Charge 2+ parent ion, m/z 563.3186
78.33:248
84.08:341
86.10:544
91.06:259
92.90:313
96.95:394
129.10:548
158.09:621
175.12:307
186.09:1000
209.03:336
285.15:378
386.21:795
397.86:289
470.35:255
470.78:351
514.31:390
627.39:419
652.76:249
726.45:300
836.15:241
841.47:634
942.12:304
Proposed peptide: NAVDVLKPGGR, firm, 99%
Modifications: none
Elemental formula: C48H84N16O15
Calculated mass: 1124.6302 Da
Precursor error: -6.7 ppm
Bonds covered: 6 of 10
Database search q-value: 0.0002
Source protein: Ribosomal RNA small subunit methyltransferase H (mraW, A0A0K2G7Z3)
Organism: Nitrospira moscoviensis
Fragment ions: 84.08 -> imm K-NH3, 86.10 -> imm L/I, 158.09 -> a_2, 175.12 -> y_1, 186.09 -> b_2, 285.15 -> b_3, 386.21 -> y_4, 470.78 -> y_9++, 514.31 -> y_5, 627.39 -> y_6

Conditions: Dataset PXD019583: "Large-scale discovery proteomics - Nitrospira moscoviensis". The biological source of the sample is Nitrospira moscoviensis. Sample conditions: run type: fraction series; strain: M-1; genome: NZ_CP011801.1; material: cells; medium: NOB mineral salts medium with nitrite; setting: membrane bioreactor, steady state; extract: soluble protein fraction, high pH reversed-phase fractionated; fraction: high pH fraction 8. Protease: trypsin. Recorded on Q Exactive.